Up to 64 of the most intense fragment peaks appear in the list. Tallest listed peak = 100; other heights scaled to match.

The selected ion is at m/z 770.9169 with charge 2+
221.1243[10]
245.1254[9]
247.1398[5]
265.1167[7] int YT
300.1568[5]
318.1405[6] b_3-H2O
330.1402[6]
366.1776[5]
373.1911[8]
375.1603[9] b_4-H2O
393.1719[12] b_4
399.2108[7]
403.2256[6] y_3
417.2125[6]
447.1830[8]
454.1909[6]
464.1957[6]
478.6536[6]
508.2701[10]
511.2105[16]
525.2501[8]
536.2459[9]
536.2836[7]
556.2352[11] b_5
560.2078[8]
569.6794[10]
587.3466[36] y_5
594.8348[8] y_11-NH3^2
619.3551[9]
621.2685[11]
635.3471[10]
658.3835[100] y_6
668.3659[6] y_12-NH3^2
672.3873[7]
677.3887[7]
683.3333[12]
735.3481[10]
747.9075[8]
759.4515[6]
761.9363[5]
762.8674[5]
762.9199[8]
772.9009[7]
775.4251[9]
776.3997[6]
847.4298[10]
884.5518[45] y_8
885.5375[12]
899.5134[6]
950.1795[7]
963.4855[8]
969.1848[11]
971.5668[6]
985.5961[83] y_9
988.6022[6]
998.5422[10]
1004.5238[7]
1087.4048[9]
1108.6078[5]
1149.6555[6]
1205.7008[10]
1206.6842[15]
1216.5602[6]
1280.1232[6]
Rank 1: STFGYTLLAAIVER
Certainty: very strong, 99%
Runners-up: none in contention
Modified residues: none
Chemical formula: C71H113N17O21
Theoretical neutral mass: 1539.8297 Da
Share of listed intensity explained: 44%
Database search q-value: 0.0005
Source protein: Serine beta-lactamase-like protein LACTB, mitochondrial (Lactb, Q9EP89)
Location: 328-341
Protein's organism: Mus musculus
Measured neutral mass: 1539.819 Da
Peptide ends: one end was not made by the enzyme

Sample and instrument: The sample was sourced from Mus musculus. Proteins were cut into peptides with trypsin. The experiment used timsTOF Pro as its mass spectrometer. Fragment m/z values are singly charged equivalents where a charge could be assigned, and as recorded otherwise.